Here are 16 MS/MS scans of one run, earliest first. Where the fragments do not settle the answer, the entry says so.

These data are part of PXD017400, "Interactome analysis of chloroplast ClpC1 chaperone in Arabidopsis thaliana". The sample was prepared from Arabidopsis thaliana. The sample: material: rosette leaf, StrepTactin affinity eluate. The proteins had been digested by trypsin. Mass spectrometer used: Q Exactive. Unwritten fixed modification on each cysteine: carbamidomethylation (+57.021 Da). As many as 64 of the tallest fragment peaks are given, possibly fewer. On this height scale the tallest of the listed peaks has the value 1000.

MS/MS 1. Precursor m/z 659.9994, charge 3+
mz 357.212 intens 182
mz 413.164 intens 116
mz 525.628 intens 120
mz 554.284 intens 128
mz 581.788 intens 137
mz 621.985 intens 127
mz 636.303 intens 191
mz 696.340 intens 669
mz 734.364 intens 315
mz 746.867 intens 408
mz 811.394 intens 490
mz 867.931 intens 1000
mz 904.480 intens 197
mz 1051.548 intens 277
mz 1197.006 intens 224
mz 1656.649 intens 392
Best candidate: DKIETPDQFKQAEETAK (fairly confident, 90%)
Precursor mass error: +3.7 ppm | Intensity explained: 68%
Matched peaks: 867.931 is y15²⁺, 696.340 is y12²⁺, 811.394 is y14²⁺, 746.867 is y13²⁺, 1051.548 is y9, 904.480 is y8, 357.212 is b3, 581.788 is y10-NH3²⁺

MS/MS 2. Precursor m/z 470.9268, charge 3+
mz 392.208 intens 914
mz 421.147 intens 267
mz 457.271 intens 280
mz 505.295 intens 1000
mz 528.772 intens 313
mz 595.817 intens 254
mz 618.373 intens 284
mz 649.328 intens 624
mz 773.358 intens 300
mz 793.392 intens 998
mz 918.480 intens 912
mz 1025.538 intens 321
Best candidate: LLEHGDQLLSSAK (fairly confident, 90%)
Precursor mass error: +5.0 ppm | Intensity explained: 73%
Matched peaks: 505.295 is y5, 793.392 is b7, 392.208 is y4, 918.480 is y9, 649.328 is y12²⁺, 618.373 is y6

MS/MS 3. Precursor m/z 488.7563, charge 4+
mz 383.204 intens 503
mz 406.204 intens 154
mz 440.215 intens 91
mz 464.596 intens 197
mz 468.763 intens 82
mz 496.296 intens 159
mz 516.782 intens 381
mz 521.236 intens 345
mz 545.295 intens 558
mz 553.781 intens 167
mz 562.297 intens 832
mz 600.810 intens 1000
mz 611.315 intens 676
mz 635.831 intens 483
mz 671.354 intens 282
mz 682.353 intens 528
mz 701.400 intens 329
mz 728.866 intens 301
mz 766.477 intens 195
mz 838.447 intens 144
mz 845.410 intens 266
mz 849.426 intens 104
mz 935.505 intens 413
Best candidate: RPEIDAFSEELRPHQK (fairly confident, 90%)
Precursor mass error: +2.5 ppm | Intensity explained: 46%
Matched peaks: 562.297 is y9²⁺, 611.315 is b5, 682.353 is b6, 383.204 is b3, 635.831 is y10²⁺, 728.866 is y12²⁺, 671.354 is y11²⁺, 553.781 is y9-NH3²⁺

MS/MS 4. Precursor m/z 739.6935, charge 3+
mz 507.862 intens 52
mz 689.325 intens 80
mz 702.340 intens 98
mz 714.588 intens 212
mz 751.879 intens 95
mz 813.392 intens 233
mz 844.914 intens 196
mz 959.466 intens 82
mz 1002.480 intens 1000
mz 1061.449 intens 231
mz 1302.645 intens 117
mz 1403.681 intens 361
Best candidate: NVSEVADVTLKQEDEQQER (fairly confident, 90%)
Precursor mass error: +1.3 ppm | Intensity explained: 79%
Matched peaks: 1002.480 is y17²⁺, 1403.681 is y11, 1061.449 is y8, 844.914 is y14²⁺, 1302.645 is y10, 702.340 is y11²⁺, 751.879 is y12²⁺, 689.325 is y5

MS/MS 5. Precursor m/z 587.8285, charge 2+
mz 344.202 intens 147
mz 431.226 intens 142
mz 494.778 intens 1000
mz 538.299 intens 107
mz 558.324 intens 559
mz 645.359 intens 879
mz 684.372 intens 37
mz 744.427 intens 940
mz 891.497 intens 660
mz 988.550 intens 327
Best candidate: VSPFVSPGVASK (confident, 99%)
Precursor mass error: +2.6 ppm | Intensity explained: 96%
Matched peaks: 494.778 is y10²⁺, 744.427 is y8, 645.359 is y7, 891.497 is y9, 558.324 is y6, 988.550 is y10, 431.226 is b4, 538.299 is y11²⁺

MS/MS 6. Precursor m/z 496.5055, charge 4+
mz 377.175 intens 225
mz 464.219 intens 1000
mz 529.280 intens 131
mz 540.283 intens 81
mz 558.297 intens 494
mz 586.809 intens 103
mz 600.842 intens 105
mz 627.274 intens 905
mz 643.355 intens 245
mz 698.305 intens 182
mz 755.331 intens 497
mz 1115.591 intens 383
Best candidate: AKHYLSLTSGGLGAYSDSR (fairly confident, 90%)
Precursor mass error: +3.6 ppm | Intensity explained: 67%
Matched peaks: 627.274 is y5, 755.331 is y7, 558.297 is b11²⁺, 1115.591 is b11, 643.355 is b13²⁺, 377.175 is y3, 698.305 is y6

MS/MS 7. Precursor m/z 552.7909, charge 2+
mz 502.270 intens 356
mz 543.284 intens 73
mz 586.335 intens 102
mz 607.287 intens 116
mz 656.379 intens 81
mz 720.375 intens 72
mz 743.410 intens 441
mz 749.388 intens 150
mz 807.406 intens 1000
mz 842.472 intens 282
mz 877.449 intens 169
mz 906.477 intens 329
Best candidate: TPVSLDM[+15.9949]LGR (confident, 99%)
Precursor mass error: +2.5 ppm | Intensity explained: 84%
Matched peaks: 807.406 is y7, 743.410 is y7-CH4SO, 502.270 is y9²⁺, 906.477 is y8, 842.472 is y8-CH4SO, 607.287 is y5, 656.379 is y6-CH4SO, 720.375 is y6

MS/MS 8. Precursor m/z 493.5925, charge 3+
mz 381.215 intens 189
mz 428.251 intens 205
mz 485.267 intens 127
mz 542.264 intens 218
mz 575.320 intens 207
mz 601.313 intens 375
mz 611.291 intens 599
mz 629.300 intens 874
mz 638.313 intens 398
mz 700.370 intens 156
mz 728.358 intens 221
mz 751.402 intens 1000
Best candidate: GRDVNSVLEQYAK (fairly confident, 90%)
Precursor mass error: +2.1 ppm | Intensity explained: 80%
Matched peaks: 751.402 is y6, 629.300 is b6, 611.291 is b6-H2O, 638.313 is y5, 728.358 is b7, 542.264 is b5, 381.215 is y3, 700.370 is a7

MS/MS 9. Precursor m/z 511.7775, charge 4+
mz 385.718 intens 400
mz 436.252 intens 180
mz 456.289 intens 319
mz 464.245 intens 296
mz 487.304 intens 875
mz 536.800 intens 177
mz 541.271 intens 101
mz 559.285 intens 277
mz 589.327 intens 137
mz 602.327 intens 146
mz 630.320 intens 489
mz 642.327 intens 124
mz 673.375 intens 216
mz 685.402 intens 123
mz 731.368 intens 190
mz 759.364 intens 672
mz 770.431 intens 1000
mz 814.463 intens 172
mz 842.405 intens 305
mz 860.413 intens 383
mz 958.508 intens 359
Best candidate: IRDSSAETLLSTPWPSRK (fairly confident, 90%)
Precursor mass error: +2.9 ppm | Intensity explained: 78%
Matched peaks: 770.431 is y6, 487.304 is y4, 759.364 is b7, 630.320 is b6, 385.718 is y6²⁺, 860.413 is b8, 958.508 is y8, 842.405 is b8-H2O, 559.285 is b5, 673.375 is y5, 731.368 is a7, 602.327 is a6, 541.271 is b5-H2O

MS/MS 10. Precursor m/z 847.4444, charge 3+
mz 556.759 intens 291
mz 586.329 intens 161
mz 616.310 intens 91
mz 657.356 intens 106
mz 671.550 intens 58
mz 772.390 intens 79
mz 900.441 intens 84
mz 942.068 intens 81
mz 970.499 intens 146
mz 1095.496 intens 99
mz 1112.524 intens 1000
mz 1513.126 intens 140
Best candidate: LFPGLYGQPSVAVVPDQDAPSSAPK (tentative, 60%)
Matched peaks: 1112.524 is y11, 556.759 is y11²⁺, 586.329 is y6, 657.356 is y7, 1095.496 is y11-NH3, 616.310 is int. PGLYGQ, 900.441 is y9, 772.390 is y8

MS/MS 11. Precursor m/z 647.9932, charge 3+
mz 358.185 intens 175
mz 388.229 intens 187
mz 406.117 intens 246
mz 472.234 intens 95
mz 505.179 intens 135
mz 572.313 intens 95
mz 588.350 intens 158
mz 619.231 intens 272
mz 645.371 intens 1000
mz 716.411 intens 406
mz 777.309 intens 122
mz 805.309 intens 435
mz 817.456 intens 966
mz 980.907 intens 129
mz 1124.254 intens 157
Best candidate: AETVAYEDFVTAGSIAAAR (fairly confident, 90%)
Precursor mass error: +5.0 ppm | Intensity explained: 59%
Matched peaks: 645.371 is y7, 817.456 is y9, 716.411 is y8, 388.229 is y4, 588.350 is y6

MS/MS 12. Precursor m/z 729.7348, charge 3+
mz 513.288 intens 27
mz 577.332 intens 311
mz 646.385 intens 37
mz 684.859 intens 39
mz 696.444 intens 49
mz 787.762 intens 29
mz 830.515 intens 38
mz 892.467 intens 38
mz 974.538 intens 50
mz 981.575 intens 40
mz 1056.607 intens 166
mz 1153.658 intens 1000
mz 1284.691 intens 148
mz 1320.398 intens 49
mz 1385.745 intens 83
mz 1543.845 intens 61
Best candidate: IQVGVFSATMPPEALEITRK (fairly confident, 90%)
Precursor mass error: +2.6 ppm | Intensity explained: 87%
Matched peaks: 1153.658 is y10, 577.332 is y10²⁺, 1056.607 is y9, 1284.691 is y11, 1385.745 is y12, 1543.845 is y14, 684.859 is y12-NH3²⁺, 830.515 is y7, 646.385 is y5

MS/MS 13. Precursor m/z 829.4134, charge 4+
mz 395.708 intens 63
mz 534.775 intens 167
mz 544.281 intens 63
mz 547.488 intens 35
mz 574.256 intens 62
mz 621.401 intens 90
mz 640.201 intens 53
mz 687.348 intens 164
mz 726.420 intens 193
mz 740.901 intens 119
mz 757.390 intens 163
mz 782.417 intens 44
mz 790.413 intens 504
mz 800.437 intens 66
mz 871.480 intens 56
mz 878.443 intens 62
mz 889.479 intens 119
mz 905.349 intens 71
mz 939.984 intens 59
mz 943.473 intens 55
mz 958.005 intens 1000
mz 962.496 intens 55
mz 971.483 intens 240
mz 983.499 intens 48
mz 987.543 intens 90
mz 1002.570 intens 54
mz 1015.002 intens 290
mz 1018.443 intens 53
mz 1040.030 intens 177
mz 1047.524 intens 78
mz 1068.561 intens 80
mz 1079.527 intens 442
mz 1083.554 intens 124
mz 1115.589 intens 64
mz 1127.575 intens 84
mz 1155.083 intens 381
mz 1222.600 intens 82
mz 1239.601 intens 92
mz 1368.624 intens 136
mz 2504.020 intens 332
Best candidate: LAGGAGM[+15.9949]ILANTAESGEELTADSHLVPATM[+15.9949]VGAK (fairly confident, 90%)
Precursor mass error: +2.3 ppm | Intensity explained: 46%
Matched peaks: 790.413 is y8, 1079.527 is y21²⁺, 1015.002 is y20²⁺, 971.483 is y19²⁺, 726.420 is y8-CH4SO, 687.348 is b8, 757.390 is y15²⁺, 889.479 is y9, 1222.600 is y24²⁺, 1068.561 is b12-H2O, 1047.524 is y21-CH4SO²⁺, 800.437 is b9, 395.708 is y8²⁺, 574.256 is b7, 878.443 is y17²⁺, 871.480 is b10, 962.496 is y19-H2O²⁺, 1002.570 is y10, 782.417 is b9-H2O

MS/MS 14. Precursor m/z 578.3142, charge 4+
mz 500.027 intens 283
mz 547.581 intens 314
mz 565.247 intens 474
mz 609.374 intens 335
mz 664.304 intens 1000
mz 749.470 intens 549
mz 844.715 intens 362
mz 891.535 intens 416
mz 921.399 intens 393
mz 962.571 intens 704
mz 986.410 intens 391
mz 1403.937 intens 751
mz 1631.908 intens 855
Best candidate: AHPGSDVAGETAAALAAASIVFRK (fairly confident, 90%)
Precursor mass error: +6.4 ppm | Intensity explained: 57%
Matched peaks: 664.304 is b7, 962.571 is y9, 749.470 is y6, 565.247 is b6, 891.535 is y8, 921.399 is b10, 609.374 is y12²⁺

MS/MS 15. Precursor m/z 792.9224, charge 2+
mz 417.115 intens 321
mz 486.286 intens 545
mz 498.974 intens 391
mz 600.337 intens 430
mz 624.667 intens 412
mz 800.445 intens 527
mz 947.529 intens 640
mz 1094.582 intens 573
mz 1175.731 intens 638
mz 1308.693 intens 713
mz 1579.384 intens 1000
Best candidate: FELTFFSLNPELK (fairly confident, 90%)
Precursor mass error: +4.2 ppm | Intensity explained: 55%
Matched peaks: 1308.693 is y11, 947.529 is y8, 1094.582 is y9, 486.286 is y4, 800.445 is y7, 600.337 is y5

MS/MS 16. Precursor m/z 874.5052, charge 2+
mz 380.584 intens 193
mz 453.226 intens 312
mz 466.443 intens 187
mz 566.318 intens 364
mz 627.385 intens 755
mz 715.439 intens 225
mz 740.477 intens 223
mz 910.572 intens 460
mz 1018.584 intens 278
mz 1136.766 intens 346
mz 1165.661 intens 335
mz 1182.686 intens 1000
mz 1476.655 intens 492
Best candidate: [-17.0265]-QIIDLGNTGLLPLEIR (fairly confident, 90%)
Precursor mass error: +4.5 ppm | Intensity explained: 56%
Matched peaks: 1182.686 is y11, 627.385 is y5, 910.572 is y8, 566.318 is b5, 1165.661 is y11-NH3